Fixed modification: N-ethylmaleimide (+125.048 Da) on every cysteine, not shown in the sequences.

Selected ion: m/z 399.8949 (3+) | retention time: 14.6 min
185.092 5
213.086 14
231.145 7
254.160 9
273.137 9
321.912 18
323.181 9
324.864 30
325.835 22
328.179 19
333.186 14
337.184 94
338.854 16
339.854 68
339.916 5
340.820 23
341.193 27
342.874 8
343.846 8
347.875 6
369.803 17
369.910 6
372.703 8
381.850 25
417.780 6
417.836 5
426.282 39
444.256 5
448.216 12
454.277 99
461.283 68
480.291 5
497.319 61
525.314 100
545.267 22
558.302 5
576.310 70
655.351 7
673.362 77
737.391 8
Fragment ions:
| m/z | ion |
|---|---|
| 461.283 | y_4 |
| 231.145 | y_4^2 |
| 576.310 | y_5 |
| 673.362 | y_6 |
| 337.184 | y_6^2 |
| 372.703 | y_7^2 |
| 254.160 | b_2 |
| 341.193 | b_3 |
| 454.277 | b_4 |
| 525.314 | b_5 |
| 737.391 | b_7 |
| 444.256 | y_4-17 |
| 558.302 | y_5-18 |
| 655.351 | y_6-18 |
| 328.179 | y_6-18^2 |
| 323.181 | b_3-18 |
| 426.282 | a_4 |
| 497.319 | a_5 |
| 185.092 | int. PS |
| 213.086 | int. PD |
Possible sequences:
  RPSLAPDGTRK (99%)
PTMs: none
Chemical formula: C50H88N18O16
Calculated monoisotopic mass: 1196.6626 Da
Mass error: +0.3 ppm
Share of listed intensity explained: 69%
Observed mass: 1196.663 Da

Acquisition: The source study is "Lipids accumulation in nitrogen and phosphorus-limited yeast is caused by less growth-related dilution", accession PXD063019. Species in the dataset: Yarrowia lipolytica and Rhodotorula toruloides. Experimental condition: strain: IFO0880; material: cells; method: label-free data-dependent acquisition, Orbitrap Fusion Lumos. Cleavage enzyme: trypsin. Fragmentation | HCD.